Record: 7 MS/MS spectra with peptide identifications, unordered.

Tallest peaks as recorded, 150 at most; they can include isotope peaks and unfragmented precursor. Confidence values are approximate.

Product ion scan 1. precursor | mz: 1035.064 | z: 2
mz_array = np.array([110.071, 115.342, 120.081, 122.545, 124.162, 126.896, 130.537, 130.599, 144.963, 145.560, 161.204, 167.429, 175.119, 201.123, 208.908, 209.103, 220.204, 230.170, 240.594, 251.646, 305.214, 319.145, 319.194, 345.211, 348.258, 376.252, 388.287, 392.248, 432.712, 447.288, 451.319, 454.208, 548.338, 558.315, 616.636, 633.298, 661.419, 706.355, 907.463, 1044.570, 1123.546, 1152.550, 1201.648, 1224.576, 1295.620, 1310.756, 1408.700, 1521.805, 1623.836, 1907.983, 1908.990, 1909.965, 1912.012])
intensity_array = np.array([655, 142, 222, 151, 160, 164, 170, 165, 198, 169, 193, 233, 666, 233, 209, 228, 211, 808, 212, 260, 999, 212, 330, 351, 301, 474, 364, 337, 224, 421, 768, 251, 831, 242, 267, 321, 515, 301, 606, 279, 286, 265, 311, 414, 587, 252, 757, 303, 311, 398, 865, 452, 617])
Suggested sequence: [TMTpro]-AATIIATSEGSLW[Trp->Kynurenin]GLDR
P(correct): 85%
Lower-ranked matches: anything else (15%)
PTMs: a TMTpro tag on the N-terminus and oxidation to kynurenine on W13; Bonds covered: 9 of 16; From protein: cAMP-dependent protein kinase type II-alpha regulatory subunit (Prkar2a, P12367); Protein's organism: Mus musculus
Annotated peaks:
* 175.119 = y1+
* 305.214 = whole tag
* 348.258 = a1+
* 376.252 = b1+
* 447.288 = b2+
* 548.338 = b3+
* 633.298 = y5-NH3+
* 661.419 = b4+
* 907.463 = y8+
* 1123.546 = y10+
* 1224.576 = y11+
* 1295.620 = y12+
* 1408.700 = y13+
* 1521.805 = y14+

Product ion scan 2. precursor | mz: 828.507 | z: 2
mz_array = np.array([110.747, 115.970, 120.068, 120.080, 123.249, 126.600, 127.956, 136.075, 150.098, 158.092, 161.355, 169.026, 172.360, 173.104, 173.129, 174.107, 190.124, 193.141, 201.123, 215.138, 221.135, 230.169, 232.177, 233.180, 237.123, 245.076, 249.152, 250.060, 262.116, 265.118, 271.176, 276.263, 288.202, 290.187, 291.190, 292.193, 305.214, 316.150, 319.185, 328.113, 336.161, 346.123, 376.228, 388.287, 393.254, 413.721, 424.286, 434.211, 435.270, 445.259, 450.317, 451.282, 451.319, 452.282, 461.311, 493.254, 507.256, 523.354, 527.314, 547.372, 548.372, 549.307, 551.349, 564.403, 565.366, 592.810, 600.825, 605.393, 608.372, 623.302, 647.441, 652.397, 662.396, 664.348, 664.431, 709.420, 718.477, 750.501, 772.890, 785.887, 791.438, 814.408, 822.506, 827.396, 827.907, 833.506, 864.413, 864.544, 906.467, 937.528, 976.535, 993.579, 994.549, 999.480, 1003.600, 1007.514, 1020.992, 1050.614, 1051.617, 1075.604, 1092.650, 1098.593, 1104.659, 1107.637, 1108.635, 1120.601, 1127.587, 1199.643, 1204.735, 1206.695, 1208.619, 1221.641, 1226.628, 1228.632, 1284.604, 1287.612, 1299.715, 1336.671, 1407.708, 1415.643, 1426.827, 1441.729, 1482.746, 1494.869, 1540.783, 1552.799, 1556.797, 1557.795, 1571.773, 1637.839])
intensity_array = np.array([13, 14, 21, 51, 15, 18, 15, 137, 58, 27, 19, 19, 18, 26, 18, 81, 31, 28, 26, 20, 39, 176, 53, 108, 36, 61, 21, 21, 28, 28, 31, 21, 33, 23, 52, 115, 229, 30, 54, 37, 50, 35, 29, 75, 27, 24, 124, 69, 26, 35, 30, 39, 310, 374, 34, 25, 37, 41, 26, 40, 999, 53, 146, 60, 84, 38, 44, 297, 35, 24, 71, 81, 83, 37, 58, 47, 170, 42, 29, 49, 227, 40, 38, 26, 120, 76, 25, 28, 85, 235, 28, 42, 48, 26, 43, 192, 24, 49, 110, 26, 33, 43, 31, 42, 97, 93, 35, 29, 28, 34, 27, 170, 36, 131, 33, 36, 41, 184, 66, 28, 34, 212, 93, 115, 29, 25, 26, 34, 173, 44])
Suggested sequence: [TMTpro]-FVTGLDIGPK[TMTpro] at M+1
P(correct): 99%
PTMs: a TMTpro tag on the N-terminus and a TMTpro tag on K10; Bonds covered: 9 of 9; From protein: Integrin alpha-2 (Itga2, Q62469); Protein's organism: Mus musculus
Annotated peaks:
* 120.080 = immonium F
* 305.214 = whole tag
* 424.286 = a1+
* 451.319 = y1+
* 452.282 = b1+
* 523.354 = a2+
* 548.372 = y2+
* 551.349 = b2+
* 605.393 = y3+
* 652.397 = b3+
* 709.420 = b4+
* 718.477 = y4+
* 822.506 = b5+
* 833.506 = y5+
* 937.528 = b6+
* 1003.600 = y7+
* 1050.614 = b7+
* 1051.617 = b7+ M+1
* 1104.659 = y8+
* 1107.637 = b8+
* 1108.635 = b8+ M+1

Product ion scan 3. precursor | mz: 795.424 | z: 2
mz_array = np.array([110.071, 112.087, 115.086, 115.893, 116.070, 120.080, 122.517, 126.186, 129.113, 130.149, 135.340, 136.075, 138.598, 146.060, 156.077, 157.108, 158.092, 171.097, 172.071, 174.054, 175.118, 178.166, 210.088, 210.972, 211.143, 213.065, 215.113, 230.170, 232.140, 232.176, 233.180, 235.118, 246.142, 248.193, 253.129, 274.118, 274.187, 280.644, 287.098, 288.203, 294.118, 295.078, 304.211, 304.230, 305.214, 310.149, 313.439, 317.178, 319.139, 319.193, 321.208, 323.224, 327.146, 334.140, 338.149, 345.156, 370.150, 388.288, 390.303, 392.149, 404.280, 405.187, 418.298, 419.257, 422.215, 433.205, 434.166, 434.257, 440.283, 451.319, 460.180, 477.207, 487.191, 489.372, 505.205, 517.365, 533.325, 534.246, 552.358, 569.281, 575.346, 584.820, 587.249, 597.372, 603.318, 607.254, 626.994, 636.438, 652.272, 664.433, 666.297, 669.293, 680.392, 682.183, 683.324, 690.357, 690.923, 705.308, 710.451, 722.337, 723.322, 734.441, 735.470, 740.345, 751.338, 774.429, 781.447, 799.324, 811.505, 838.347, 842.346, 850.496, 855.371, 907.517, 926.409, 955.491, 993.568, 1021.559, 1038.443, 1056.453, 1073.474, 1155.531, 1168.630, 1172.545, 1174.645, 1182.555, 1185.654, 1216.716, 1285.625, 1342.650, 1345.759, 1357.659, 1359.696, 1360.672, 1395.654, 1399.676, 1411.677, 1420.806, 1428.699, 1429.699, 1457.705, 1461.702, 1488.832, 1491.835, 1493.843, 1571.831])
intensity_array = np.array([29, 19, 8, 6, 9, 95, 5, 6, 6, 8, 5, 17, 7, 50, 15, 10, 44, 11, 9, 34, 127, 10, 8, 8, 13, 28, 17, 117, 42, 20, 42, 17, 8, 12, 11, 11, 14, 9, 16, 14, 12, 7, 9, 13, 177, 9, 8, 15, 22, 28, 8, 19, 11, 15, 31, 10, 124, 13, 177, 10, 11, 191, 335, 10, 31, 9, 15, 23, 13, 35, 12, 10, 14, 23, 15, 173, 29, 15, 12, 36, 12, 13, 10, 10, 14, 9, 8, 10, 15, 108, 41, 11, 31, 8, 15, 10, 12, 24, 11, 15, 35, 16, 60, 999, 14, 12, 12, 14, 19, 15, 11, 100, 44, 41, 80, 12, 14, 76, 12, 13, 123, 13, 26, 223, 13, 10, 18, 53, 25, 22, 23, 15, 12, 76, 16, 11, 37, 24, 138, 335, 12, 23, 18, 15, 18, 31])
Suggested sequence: [TMTpro]-IVFADGNFW[Trp->Kynurenin]GR
P(correct): 90%
PTMs: a TMTpro tag on the N-terminus and oxidation to kynurenine on W9; Bonds covered: 10 of 10; From protein: Ornithine aminotransferase, mitochondrial (Oat, P29758); Protein's organism: Mus musculus
Annotated peaks:
* 112.087 = immonium R-NH3
* 120.080 = immonium F
* 129.113 = immonium R
* 157.108 = y1-H2O+
* 158.092 = y1-NH3+
* 172.071 = int(GN)
* 175.118 = y1+
* 215.113 = y2-NH3+
* 232.140 = y2+
* 287.098 = int(DGN)
* 305.214 = whole tag
* 319.139 = int(GNF)
* 334.140 = int(FAD)
* 338.149 = int(FW[Trp->Kynurenin])
* 390.303 = a1+
* 405.187 = y3-NH3+
* 418.298 = b1+
* 422.215 = y3+
* 433.205 = int(VFAD)
* 434.166 = int(DGNF)
* 489.372 = a2+
* 517.365 = b2+
* 569.281 = y4+
* 636.438 = a3+
* 664.433 = b3+
* 666.297 = y5-NH3+
* 683.324 = y5+
* 723.322 = y6-NH3+
* 735.470 = b4+
* 740.345 = y6+
* 838.347 = y7-NH3+
* 850.496 = b5+
* 855.371 = y7+
* 907.517 = b6+
* 926.409 = y8+
* 993.568 = a7+
* 1021.559 = b7+
* 1056.453 = y9-NH3+
* 1073.474 = y9+
* 1168.630 = b8+
* 1172.545 = y10+

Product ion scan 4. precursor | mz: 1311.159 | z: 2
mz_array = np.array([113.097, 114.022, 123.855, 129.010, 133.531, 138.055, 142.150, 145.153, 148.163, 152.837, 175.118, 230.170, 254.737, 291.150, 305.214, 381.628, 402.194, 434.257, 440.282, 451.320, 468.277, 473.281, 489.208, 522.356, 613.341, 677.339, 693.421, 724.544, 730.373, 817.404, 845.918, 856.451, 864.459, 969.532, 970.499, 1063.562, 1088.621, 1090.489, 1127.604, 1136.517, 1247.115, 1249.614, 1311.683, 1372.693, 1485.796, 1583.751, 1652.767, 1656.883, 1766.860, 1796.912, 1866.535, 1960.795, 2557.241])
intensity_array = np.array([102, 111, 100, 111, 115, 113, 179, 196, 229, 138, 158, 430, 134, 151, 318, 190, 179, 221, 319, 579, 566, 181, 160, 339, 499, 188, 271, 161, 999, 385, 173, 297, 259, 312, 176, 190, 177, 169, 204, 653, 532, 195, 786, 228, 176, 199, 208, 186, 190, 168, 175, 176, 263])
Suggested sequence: [TMTpro]-YFDSFGDLSSASAIM[Dioxidation]GNAK[TMTpro]
P(correct): 90%
PTMs: a TMTpro tag on the N-terminus, dioxidation on M15 and a TMTpro tag on K19; Bonds covered: 11 of 18
Annotated peaks:
* 305.214 = whole tag
* 440.282 = a1+
* 451.320 = y1+
* 468.277 = b1+
* 522.356 = y2+
* 693.421 = y4+
* 730.373 = b3+
* 817.404 = b4+
* 856.451 = y5+
* 969.532 = y6+
* 1127.604 = y8+
* 1136.517 = b7+
* 1249.614 = b8+
* 1372.693 = y11+
* 1485.796 = y12+
* 1652.767 = b13+

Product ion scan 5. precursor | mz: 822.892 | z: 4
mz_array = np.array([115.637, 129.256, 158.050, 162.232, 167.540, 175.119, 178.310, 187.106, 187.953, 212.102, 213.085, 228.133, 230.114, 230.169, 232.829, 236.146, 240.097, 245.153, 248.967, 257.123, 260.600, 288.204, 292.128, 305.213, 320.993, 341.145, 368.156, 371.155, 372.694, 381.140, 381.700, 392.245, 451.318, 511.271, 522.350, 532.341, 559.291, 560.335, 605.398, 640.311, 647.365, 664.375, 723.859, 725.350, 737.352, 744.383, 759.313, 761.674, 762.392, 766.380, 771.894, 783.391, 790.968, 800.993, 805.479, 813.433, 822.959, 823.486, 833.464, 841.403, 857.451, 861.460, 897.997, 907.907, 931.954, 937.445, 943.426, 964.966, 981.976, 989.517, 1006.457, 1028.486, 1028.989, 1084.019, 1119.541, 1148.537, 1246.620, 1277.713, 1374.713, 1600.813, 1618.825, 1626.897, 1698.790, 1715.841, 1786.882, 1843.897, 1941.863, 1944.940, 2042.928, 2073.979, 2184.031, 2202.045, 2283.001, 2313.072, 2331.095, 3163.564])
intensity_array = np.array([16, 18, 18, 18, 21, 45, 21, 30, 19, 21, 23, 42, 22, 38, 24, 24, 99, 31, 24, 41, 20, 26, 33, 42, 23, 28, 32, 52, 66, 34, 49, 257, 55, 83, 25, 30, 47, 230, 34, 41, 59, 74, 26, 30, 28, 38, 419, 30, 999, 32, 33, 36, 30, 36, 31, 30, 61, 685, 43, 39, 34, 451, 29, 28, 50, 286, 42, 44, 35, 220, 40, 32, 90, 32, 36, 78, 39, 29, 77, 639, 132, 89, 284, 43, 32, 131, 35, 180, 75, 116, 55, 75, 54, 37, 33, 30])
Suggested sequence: [TMTpro]-SPASDVQQETGADPEVRLS[Phospho]PAEEAHQR
P(correct): 98%
PTMs: a TMTpro tag on the N-terminus and phosphorylation on S19; Bonds covered: 14 of 26; From protein: Unconventional myosin-XVIIIa (Myo18a, A0A4Y5WWJ7); Protein's organism: Mus musculus
Annotated peaks:
* 175.119 = y1+
* 212.102 = int(TGA-H2O)
* 213.085 = int(DP)
* 228.133 = int(VQ)
* 230.114 = int(TGA)
* 257.123 = y6+++
* 305.213 = whole tag
* 341.145 = int(GADP)
* 371.155 = int(PASD)
* 392.245 = b1+
* 511.271 = y4+
* 532.341 = a3+
* 560.335 = b3+
* 640.311 = y5+
* 647.365 = b4+
* 744.383 = b5-H2O+
* 762.392 = b5+
* 833.464 = a6+
* 861.460 = b6+
* 937.445 = y8+
* 989.517 = b7+
* 1006.457 = y9-H3PO4+
* 1119.541 = y10-H3PO4+
* 1246.620 = b9+
* 1374.713 = y12-H3PO4+
* 1600.813 = y14-H3PO4+
* 1698.790 = y14+
* 1715.841 = y15-H3PO4+
* 1786.882 = y16-H3PO4+
* 1843.897 = y17-H3PO4+
* 1941.863 = y17+
* 1944.940 = y18-H3PO4+
* 2042.928 = y18+
* 2073.979 = y19-H3PO4+
* 2202.045 = y20-H3PO4+
* 2283.001 = y20-NH3+

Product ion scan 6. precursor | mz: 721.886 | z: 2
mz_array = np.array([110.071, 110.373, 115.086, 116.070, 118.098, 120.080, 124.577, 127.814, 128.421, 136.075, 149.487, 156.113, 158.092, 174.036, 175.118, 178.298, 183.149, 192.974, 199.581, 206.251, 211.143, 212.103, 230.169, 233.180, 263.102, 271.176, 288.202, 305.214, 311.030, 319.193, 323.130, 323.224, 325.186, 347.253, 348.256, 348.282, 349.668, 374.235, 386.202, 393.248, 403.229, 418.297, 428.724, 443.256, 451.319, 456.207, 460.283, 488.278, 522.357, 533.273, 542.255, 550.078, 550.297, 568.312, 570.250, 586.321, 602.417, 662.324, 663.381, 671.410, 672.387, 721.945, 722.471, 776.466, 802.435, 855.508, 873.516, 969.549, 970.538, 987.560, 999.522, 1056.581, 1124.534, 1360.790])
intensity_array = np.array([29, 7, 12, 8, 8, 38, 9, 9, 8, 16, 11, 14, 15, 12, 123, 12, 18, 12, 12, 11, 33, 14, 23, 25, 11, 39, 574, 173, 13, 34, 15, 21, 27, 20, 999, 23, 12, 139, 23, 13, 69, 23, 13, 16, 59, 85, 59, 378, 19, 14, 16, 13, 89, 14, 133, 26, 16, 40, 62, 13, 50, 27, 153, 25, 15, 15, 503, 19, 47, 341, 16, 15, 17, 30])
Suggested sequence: [+304.2071]-C[+45.9877]NPLLFDLR at M+2
P(correct): 90%
From protein: Integrin alpha-IIb (Itga2b, Q9QUM0); Protein's organism: Mus musculus
Annotated peaks:
* 120.080 = immonium F
* 158.092 = y1-NH3+
* 175.118 = y1+
* 183.149 = int(PL-CO)
* 211.143 = int(PL)
* 212.103 = int(NP)
* 263.102 = int(FD)
* 271.176 = y2-NH3+
* 288.202 = y2+
* 305.214 = whole tag
* 325.186 = int(NPL)
* 386.202 = y3-NH3+
* 403.229 = y3+
* 533.273 = y4-NH3+
* 550.297 = y4+
* 586.321 = int(PLLFD)
* 663.381 = y5+
* 776.466 = y6+
* 855.508 = y7-H2O+
* 873.516 = y7+
* 969.549 = y8-H2O+
* 970.538 = y8-NH3+
* 987.560 = y8+

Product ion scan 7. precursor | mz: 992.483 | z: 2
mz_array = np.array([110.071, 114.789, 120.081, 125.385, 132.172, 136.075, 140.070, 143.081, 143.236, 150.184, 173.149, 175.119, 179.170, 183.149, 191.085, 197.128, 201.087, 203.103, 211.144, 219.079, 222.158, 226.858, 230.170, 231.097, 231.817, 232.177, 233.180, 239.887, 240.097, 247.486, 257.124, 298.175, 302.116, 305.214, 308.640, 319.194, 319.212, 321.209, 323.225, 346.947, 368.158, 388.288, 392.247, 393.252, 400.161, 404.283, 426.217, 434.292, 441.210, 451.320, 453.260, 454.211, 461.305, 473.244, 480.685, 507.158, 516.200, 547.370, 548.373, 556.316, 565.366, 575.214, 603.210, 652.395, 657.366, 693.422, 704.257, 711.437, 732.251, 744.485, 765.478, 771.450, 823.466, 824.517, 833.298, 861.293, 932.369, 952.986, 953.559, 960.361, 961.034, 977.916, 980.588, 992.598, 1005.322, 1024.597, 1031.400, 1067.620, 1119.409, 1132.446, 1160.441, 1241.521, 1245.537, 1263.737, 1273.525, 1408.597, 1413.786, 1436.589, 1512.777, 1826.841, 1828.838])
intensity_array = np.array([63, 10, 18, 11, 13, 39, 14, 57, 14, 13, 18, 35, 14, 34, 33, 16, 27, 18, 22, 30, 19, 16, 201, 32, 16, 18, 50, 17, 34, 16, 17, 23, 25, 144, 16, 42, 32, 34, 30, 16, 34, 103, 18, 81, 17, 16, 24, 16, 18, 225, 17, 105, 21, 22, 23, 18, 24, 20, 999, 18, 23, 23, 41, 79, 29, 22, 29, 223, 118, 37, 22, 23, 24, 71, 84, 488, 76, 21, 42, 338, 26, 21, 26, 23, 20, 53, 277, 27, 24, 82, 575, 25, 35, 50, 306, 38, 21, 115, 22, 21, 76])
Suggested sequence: [+304.2071]-C[+45.9877]C[+45.9877]EEVAELYPK[+304.2071]
P(correct): 90%
From protein: Isocitrate dehydrogenase [NAD] subunit, mitochondrial (Idh3b, Q91VA7); Protein's organism: Mus musculus
Annotated peaks:
* 136.075 = immonium Y
* 201.087 = int(AE)
* 305.214 = whole tag
* 426.217 = a1+
* 434.292 = y1-NH3+
* 451.320 = y1+
* 454.211 = b1+
* 507.158 = int(C[+45.9877]EEV)
* 548.373 = y2+
* 575.214 = a2+
* 603.210 = b2+
* 693.422 = y3-H2O+
* 704.257 = a3+
* 711.437 = y3+
* 732.251 = b3+
* 824.517 = y4+
* 833.298 = a4+
* 861.293 = b4+
* 932.369 = a5+
* 953.559 = y5+
* 960.361 = b5+
* 1024.597 = y6+
* 1031.400 = b6+
* 1132.446 = a7+
* 1160.441 = b7+
* 1245.537 = a8+
* 1273.525 = b8+
* 1408.597 = a9+
* 1436.589 = b9+

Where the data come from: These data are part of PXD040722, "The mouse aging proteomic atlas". The analysed material came from Mus musculus. Digested with trypsin. For these measurements the instrument was Orbitrap Fusion Lumos.